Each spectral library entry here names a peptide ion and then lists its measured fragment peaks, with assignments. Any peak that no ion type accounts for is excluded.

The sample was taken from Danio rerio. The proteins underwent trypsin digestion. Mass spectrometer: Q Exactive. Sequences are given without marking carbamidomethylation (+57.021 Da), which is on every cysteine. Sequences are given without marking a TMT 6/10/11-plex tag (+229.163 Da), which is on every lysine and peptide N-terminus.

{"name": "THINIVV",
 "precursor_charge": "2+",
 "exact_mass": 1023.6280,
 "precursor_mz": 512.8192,
 "mz": [110.072,230.171,331.218,348.205,468.278,581.361,695.407],
 "RelativeIntensity": [14.7,49.0,29.0,60.9,100.0,12.6,34.5],
 "label": ["Imm-H","whole tag","b1","b4++","b2","b3","b4"]}
P(correct): 95%

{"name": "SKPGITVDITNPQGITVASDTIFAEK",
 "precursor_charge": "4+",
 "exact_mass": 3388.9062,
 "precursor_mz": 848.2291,
 "mz": [226.119,230.171,272.161,283.140,376.276,505.319,521.836,571.372,576.357,628.883,674.462,685.426,723.423,735.951,783.966,792.970,793.471,841.498,1210.658],
 "RelativeIntensity": [29.3,9.9,9.7,23.0,33.3,36.7,9.2,10.2,58.1,100.0,8.9,13.6,81.9,38.0,23.2,47.9,80.7,9.9,8.9],
 "label": ["int. PQ","whole tag","int. GIT","int. PQG","y1","y2","b6++","b7++","y3","b8++","b2","b9++","y4","b10++","b11-H2O++","b11++","b11++ iso1","b12++","y9"]}
P(correct): 99%

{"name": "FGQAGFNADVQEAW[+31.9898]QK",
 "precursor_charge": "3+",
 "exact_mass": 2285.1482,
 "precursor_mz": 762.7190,
 "mz": [101.072,120.081,177.103,186.088,187.072,187.108,205.097,215.103,230.114,230.170,240.098,258.109,262.119,301.114,319.140,329.147,333.154,349.245,376.276,377.239,390.176,434.262,487.307,504.335,534.325,562.319,605.362,633.356,673.349,690.378,704.394,722.405,793.442,809.450,837.445,922.485,923.490,951.488,1022.526,1033.511,1050.542,1120.527,1137.553,1236.622],
 "RelativeIntensity": [10.1,78.3,5.2,20.7,3.4,16.9,4.6,7.2,2.7,61.0,8.3,12.2,11.1,13.6,3.9,3.0,2.9,9.6,68.8,17.2,3.4,12.4,23.7,75.6,22.1,68.5,15.4,67.6,13.3,100.0,30.1,14.5,9.2,25.6,38.9,9.1,9.3,32.5,12.3,3.5,3.4,14.7,99.1,10.9],
 "label": ["Imm-Q","Imm-F","int. GF-CO","int. GQ","int. AD","int. DV-CO","int. GF","int. DV","int. QE-CO","whole tag","int. QE-H2O","int. QE","int. FN","int. NAD","int. GFN","int. QEA","int. FNA","a1","y1","b1","int. AGFN","b2","y2-NH3","y2","a3","b3","a4","b4","b5-NH3","b5","y3-H2O","y3","y4","a6","b6","y5","a7","b7","b8","y6-NH3","y6","b9-NH3","b9","b10"]}
P(correct): 90%